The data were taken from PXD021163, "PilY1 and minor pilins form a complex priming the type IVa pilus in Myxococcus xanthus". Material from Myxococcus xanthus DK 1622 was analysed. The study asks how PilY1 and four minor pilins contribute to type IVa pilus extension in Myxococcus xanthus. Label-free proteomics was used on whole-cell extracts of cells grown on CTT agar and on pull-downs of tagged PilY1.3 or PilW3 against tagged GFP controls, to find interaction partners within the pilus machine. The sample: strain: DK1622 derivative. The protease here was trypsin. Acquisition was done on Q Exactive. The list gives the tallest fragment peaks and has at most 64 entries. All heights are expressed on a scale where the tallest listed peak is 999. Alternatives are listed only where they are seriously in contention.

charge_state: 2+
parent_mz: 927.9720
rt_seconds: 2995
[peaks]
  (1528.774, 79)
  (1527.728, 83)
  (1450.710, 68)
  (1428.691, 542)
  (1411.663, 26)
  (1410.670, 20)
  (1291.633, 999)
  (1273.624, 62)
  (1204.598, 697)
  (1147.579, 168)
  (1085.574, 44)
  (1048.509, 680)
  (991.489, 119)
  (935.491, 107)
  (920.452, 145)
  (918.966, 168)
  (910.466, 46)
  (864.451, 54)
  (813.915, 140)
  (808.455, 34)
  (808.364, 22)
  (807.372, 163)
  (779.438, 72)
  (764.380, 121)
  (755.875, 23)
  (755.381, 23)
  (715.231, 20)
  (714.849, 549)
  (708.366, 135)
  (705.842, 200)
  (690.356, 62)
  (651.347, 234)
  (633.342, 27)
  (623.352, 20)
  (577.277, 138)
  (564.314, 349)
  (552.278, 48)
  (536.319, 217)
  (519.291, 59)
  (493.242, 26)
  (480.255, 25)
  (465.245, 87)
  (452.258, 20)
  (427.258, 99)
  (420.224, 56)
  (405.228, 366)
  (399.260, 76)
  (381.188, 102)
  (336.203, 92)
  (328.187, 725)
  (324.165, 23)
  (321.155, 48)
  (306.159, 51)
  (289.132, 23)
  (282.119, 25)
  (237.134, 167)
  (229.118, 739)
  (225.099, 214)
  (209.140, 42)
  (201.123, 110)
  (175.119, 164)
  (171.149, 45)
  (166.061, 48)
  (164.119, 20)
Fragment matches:
ion	m/z
y1	175.119
y2	306.159
y3	405.228
y5	577.277
y7	807.372
y8	920.452
y9	991.489
y10	1048.509
y11	1147.579
y12	1204.598
y13	1291.633
y14	1428.691
y14++	714.849
y15++	764.380
y16++	813.915
b2	229.118
b3	328.187
b4	427.258
b5	564.314
b6	651.347
b7	708.366
b9	864.451
b10	935.491
b15	1450.710
y2-NH3	289.132
y13-H2O	1273.624
y14-H2O	1410.670
y14-NH3	1411.663
y14-H2O++	705.842
y15-H2O++	755.381
y15-NH3++	755.875
b6-H2O	633.342
b7-H2O	690.356
a2	201.123
a4	399.260
a5	536.319
a6	623.352
precursor-H2O++	918.966
internal VH-CO	209.140
internal HS	225.099
internal VH	237.134
internal HSG	282.119
internal VHS	324.165
internal VVH	336.203
internal VHSG	381.188
internal EVVH	465.245
Peptide call: VEVVHSGVGAITEGDVMR
Probability correct: 99%
Close rivals: none found
Share of listed intensity explained: 92% | Backbone bonds with an ion: 14 of 17 | Protein match: Translation initiation factor IF-2 (infB, Q1DAM6) | Location: 900-917